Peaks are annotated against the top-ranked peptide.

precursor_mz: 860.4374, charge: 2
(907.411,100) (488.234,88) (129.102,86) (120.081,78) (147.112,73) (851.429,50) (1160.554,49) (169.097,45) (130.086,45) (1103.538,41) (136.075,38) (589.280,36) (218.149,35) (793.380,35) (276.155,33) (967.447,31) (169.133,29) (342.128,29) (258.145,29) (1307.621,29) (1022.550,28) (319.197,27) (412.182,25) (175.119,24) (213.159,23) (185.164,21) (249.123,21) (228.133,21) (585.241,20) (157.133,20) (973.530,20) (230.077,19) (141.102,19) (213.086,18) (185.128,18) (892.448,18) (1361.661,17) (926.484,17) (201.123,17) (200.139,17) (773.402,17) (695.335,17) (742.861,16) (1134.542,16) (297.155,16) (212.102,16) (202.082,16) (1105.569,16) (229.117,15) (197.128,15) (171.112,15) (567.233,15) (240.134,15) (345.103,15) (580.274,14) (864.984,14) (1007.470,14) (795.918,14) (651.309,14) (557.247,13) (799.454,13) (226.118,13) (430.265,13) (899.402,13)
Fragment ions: 147.112 y1, 218.149 y2, 319.197 y3, 1022.550 y9, 795.918 y15++, 585.241 b6, 129.102 y1-H2O, 130.086 y1-NH3, 200.139 y2-H2O, 201.123 y2-NH3, 567.233 b6-H2O, 742.861 b14-H2O++, 249.123 a2, 557.247 a6, 851.429 precursor-H2O++, 120.081 imm(F)
First choice: EFGGGHIKDEIFATAK
Assignment confidence: 0.90
PTMs: none
Chemical formula: C78H118N20O24
Precursor error: -1.5 ppm
Intensity explained: 32%
Bond coverage: 6 of 15
Source protein: Twinfilin-1 (TWF1, A0A671YCK4)
Residues: 112-127
Order not shown by the fragments: F2-H6, K8-A13

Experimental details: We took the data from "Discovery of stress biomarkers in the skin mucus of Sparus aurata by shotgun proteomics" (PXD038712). organism=Sparus aurata. Conditions of this sample: material: skin mucus; treatment: hypoxia. The digesting enzyme was trypsin. Which instrument? Q Exactive.